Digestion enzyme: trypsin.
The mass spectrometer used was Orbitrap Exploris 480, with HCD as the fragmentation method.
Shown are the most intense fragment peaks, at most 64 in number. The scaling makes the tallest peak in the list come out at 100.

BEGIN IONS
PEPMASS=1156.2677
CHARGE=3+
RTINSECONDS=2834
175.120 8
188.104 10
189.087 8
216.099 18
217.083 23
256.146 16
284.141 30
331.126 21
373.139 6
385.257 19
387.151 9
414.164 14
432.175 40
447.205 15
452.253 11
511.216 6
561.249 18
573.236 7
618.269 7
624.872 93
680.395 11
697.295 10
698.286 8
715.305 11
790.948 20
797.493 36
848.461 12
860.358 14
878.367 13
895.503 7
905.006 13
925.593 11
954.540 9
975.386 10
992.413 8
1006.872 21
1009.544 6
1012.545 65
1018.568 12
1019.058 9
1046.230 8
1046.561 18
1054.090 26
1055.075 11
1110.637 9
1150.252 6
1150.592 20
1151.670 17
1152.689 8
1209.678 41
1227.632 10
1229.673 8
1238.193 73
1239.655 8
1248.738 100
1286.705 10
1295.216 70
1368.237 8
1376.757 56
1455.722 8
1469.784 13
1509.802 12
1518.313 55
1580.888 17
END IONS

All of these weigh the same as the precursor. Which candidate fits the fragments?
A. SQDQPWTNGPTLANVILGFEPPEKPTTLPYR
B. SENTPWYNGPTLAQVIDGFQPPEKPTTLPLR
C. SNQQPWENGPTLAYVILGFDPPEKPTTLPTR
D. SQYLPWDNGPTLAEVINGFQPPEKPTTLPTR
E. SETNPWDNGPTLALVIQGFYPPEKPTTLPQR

SENTPWYNGPTLAQVIDGFQPPEKPTTLPLR, candidate B. A count of matched b and y ions gives 3 for A, 27 for B, 1 for C, 3 for D and 7 for E.

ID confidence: 0.99
Identified fragments:
1248.738  y11
624.872  y11^2
1238.193  y23^2
1295.216  y24^2
1376.757  y25^2
1518.313  y27^2
1209.678  y22^2
432.175  b4
797.493  y7
284.141  int(PW)
1054.090  y19^2
217.083  b2
331.126  b3
790.948  y14^2
1150.592  p-17^3
385.257  y3
216.099  int(NT)
1046.561  y28^3+i
561.249  int(PWYN)
1580.888  y14
1151.670  y10
256.146  int(PW-28)
447.205  int(PWY)
860.358  b7-18
414.164  b4-18
1469.784  y26^2
878.367  b7
905.006  y16^2
1018.568  y18^2
1509.802  y27-17^2
848.461  y15^2
925.593  y8
452.253  int(PPEK)
715.305  b6
680.395  y12-17^2
697.295  b6-18
975.386  b8-17
1286.705  y24-17^2
188.104  int(NT-28)
1110.637  y20^2
954.540  y17^2
175.120  y1
992.413  b8
698.286  b6-17
189.087  a2
1368.237  y25-17^2
1046.230  y28^3
1229.673  y23-17^2
618.269  int(PWYNG)
511.216  b5-18
1150.252  p-18^3